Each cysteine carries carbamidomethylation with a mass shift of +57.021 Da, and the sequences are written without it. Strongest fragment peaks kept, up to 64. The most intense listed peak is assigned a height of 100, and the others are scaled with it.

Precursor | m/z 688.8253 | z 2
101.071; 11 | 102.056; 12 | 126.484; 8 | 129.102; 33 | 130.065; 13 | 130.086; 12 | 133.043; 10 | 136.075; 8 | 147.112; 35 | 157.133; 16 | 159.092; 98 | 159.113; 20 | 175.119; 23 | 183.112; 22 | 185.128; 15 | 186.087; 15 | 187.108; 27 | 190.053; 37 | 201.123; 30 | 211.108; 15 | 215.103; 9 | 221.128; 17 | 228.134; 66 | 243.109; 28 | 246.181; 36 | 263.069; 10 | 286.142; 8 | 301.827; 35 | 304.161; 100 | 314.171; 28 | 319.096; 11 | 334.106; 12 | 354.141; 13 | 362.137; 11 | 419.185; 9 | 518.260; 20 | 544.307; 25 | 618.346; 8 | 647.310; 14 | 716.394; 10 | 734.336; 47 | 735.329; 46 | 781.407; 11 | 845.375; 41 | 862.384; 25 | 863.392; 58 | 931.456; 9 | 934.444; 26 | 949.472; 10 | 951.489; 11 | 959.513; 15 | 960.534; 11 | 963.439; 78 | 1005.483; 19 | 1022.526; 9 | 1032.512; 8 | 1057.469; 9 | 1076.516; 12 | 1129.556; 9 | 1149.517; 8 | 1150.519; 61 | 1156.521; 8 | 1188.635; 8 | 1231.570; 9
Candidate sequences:
1. LNWTQSEVDER, probability 0.99
Modifications: none
Elemental formula: C58H89N17O22
Precursor mass error: -0.6 ppm
Matched intensity: 38%
Cleavages seen: 9 of 10
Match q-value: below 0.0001
Taxon: Sordaria macrospora
Order not shown by the fragments: L1-N2
Assignments:
175.119	y_1
304.161	y_2
419.185	y_3
518.260	y_4
647.310	y_5
734.336	y_6
862.384	y_7
963.439	y_8
1149.517	y_9
228.134	b_2
845.375	y_7-17
211.108	b_2-17
101.071	imm Q
102.056	imm E
159.092	imm W

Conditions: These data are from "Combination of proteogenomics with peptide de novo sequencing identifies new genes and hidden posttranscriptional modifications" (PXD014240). The sample comes from Sordaria macrospora. Enzymatic digestion was performed using trypsin.